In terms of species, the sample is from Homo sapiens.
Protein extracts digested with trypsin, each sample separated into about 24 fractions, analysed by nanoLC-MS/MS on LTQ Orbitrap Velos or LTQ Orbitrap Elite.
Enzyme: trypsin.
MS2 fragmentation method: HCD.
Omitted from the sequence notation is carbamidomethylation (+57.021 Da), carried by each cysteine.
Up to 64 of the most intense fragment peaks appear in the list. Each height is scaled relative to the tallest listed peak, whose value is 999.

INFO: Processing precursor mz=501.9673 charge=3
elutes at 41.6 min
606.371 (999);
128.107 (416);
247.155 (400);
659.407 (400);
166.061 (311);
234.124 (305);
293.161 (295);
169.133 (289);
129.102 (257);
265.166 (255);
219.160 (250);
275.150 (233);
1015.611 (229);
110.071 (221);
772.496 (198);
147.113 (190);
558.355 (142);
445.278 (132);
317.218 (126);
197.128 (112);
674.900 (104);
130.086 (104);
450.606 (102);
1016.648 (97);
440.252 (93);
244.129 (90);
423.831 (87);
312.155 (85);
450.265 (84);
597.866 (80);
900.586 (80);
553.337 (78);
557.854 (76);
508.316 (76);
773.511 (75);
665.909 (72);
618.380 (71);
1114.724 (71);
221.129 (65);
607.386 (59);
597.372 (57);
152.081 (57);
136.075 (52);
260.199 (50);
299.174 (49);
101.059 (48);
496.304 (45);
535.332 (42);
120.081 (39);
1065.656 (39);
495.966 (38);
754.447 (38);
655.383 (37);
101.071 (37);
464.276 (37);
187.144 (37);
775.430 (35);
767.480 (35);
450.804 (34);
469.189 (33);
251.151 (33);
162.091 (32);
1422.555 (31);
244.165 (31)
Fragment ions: 147.113: y1, 260.199: y2, 317.218: y3, 445.278: y4, 558.355: y5, 659.407: y6, 772.496: y7, 900.586: y8, 450.804: y8^2, 1015.611: y9, 508.316: y9^2, 557.854: y10^2, 606.371: y11^2, 674.900: y12^2, 293.161: b2, 129.102: y1-H2O, 130.086: y1-NH3, 597.372: y11-H2O^2, 597.866: y11-NH3^2, 665.909: y12-H2O^2, 275.150: b2-H2O, 128.107: a1, 265.166: a2, 495.966: precursor-H2O^3, 169.133: internal-PV-CO, 197.128: internal-PV, 244.129: internal-DK, 299.174: internal-IQG, 312.155: internal-PVD, 440.252: internal-PVDK, 553.337: internal-PVDKL, 101.071: imm(Q), 110.071: imm(H), 496.304: precursor-H2O^3+i
Likeliest peptide: (+42.01)-IHPVDKLTIQGLK (99%)
Modified residues: acetylation on the N-terminus; Molecular formula: C69H118N18O19; Monoisotopic mass: 1502.8821 Da; Mass error: -1.3 ppm; Organism: Homo sapiens; Measured neutral mass: 1502.880 Da